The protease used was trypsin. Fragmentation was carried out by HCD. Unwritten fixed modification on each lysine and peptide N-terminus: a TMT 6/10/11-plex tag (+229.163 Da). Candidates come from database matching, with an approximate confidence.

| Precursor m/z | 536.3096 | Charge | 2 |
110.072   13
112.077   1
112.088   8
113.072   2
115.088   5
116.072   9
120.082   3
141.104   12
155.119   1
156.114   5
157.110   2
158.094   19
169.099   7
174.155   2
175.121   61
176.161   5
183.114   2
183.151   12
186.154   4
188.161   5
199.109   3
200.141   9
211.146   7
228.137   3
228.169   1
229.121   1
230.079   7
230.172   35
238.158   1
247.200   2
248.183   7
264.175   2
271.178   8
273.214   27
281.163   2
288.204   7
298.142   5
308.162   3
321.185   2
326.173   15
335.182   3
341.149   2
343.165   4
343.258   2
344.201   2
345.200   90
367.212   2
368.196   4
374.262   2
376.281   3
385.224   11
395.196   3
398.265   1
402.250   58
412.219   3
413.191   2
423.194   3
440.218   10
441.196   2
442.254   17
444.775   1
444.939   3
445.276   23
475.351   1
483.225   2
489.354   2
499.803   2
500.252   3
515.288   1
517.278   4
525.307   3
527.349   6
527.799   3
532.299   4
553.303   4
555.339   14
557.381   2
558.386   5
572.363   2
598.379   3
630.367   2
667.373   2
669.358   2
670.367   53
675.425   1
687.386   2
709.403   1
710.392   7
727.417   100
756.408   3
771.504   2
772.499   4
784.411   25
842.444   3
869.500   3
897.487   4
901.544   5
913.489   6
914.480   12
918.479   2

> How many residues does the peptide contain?
The peptide has 7 residues.

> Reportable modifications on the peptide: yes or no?
No modifications to list.

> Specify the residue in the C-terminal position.
Arginine, written R.

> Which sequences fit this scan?
DPLDNLR, almost certain

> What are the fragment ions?
175.121 (y1) | 288.204 (y2) | 402.250 (y3) | 517.278 (y4) | 630.367 (y5) | 727.417 (y6) | 345.200 (b1) | 442.254 (b2) | 555.339 (b3) | 670.367 (b4) | 784.411 (b5) | 157.110 (y1-H2O) | 158.094 (y1-NH3) | 271.178 (y2-NH3) | 385.224 (y3-NH3) | 500.252 (y4-NH3) | 709.403 (y6-H2O) | 710.392 (y6-NH3) | 527.349 (a3) | 527.799 (prec-NH3^2) | 183.151 (internal-PL-CO) | 200.141 (internal-NL-CO) | 211.146 (internal-PL) | 228.137 (internal-NL) | 229.121 (internal-LD) | 230.079 (internal-DN) | 326.173 (internal-PLD) | 343.165 (internal-LDN) | 440.218 (internal-PLDN) | 553.303 (internal-PLDNL) | 112.088 (imm R-NH3) | 230.172 (cleaved tag)

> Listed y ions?
y1, y2, y3, y4, y5 and y6.